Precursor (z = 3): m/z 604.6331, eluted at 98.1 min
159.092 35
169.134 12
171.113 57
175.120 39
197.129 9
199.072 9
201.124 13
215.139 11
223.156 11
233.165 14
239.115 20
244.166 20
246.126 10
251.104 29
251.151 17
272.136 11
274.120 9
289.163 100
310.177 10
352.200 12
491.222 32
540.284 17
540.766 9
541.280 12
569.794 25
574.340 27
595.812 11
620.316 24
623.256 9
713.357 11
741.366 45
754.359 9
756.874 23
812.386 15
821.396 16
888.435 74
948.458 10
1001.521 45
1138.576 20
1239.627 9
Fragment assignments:
y1 +R: 175.12
y2 +N: 289.16
y4 +SD: 491.22
y6 +HL: 741.37
y7 +F: 888.44
y8 +L: 1001.52
y9 +H: 1138.58
y9^2: 569.79
y10 +T: 1239.63
y10^2: 620.32
y11^2 +W: 713.36
y12^2 +S: 756.87
y13^2 +E: 821.40
b2 +GL: 171.11
y2-17: 272.14
y13-18^2: 812.39
int LS: 201.12
int HL-28: 223.16
int TH: 239.12
int SW-28: 246.13
int HL: 251.15
int SW: 274.12
int THL: 352.20
Imm-W: 159.09
Putative peptide: GLESWTHLFHLSDNR
Confidence in the match: firm
Also possible: none
Modified residues: none; Molecular formula: C81H118N24O24; Calculated monoisotopic mass: 1810.8751 Da; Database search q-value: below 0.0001; Measured neutral mass: 1810.877 Da

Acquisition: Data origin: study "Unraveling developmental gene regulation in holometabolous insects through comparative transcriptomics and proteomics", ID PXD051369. Organism: Bombyx mori. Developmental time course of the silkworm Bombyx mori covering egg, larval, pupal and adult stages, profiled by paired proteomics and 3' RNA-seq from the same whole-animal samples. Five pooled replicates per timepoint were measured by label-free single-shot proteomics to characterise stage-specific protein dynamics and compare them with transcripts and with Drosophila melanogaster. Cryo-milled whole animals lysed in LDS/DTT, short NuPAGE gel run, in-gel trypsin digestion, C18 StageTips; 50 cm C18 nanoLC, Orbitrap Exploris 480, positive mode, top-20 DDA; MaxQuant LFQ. Sample details: material: whole animal; time: pupa, day 3 post-pupation; stage: pupa. Protease for the digest: trypsin. Tandem mass spectra were obtained on Orbitrap Exploris 480 by means of HCD fragmentation.